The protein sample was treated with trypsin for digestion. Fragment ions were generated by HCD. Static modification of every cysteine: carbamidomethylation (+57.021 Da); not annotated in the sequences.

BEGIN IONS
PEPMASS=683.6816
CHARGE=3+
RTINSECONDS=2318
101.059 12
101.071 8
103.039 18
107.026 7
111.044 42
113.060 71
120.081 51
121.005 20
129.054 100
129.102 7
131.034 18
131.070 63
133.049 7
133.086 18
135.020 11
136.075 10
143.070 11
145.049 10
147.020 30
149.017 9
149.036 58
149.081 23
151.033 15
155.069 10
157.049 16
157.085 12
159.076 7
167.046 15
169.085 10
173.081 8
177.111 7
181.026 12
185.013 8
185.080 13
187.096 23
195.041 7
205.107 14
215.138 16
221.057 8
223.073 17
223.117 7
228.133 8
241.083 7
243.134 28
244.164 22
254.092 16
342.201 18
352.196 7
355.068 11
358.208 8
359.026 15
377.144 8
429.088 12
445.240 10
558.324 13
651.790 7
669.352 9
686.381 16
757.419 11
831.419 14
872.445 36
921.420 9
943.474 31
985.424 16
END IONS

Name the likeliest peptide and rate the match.
LEVLNFDFQAN[Deamidated]AQLSNPK (99%)

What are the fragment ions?
* 101.07 = immonium Q
* 120.08 = immonium F
* 129.10 = y1-H2O
* 215.14 = a2
* 243.13 = b2
* 244.16 = y2
* 342.20 = b3
* 358.21 = y3
* 377.14 = internal-NFD
* 445.24 = y4
* 558.32 = y5
* 669.35 = y6-NH3
* 686.38 = y6
* 757.42 = y7
* 831.42 = b7
* 872.45 = y8
* 943.47 = y9

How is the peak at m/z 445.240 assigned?
Assignment for m/z 445.240: y4, i.e. the last 4 residues (SNPK), charge 1+.

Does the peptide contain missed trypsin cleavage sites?
No site was missed.